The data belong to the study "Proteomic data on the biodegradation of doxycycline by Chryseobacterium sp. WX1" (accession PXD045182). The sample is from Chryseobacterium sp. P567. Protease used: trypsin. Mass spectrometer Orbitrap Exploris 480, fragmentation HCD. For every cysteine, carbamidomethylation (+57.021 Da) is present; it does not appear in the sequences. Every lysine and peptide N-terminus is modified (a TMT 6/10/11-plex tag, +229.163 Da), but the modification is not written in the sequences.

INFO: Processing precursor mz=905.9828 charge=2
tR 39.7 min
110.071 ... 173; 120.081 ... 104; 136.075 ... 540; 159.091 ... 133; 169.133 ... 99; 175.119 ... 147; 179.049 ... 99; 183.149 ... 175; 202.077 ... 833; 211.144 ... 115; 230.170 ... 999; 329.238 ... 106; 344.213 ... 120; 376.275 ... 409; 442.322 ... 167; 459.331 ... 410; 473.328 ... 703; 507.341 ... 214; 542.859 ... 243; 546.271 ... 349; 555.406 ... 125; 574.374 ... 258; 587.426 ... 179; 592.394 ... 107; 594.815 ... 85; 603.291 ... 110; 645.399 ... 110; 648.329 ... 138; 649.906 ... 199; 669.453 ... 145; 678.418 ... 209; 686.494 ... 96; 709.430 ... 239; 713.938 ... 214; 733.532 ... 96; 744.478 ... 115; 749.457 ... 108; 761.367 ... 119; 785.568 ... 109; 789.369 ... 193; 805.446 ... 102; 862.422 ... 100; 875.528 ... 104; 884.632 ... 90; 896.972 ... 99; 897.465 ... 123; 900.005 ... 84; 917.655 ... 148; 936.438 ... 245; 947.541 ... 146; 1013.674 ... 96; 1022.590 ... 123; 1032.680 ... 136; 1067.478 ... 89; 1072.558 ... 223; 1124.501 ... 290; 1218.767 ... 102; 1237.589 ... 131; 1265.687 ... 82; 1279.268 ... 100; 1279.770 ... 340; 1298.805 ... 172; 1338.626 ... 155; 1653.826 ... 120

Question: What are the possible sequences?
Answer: NSDGWFMGITPK
Probability correct: 99%

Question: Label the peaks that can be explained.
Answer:
- 230.170: intact tag
- 473.328: y2
- 376.275: y1
- 546.271: b3
- 1124.501: b8
- 574.374: y3
- 936.438: b6
- 789.369: b5
- 1338.626: b10
- 669.453: y4-H2O
- 159.091: immonium W
- 1237.589: b9
- 897.465: parent-NH3²⁺
- 1022.590: y7
- 344.213: b1
- 744.478: y5
- 603.291: b4
- 120.081: immonium F
- 875.528: y6
- 896.972: parent-H2O²⁺
- 1067.478: b7
- 1265.687: y9

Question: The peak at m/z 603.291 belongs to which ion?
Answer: The ion observed at m/z 603.291 is b4. It represents the first 4 residues (NSDG), charge 1+.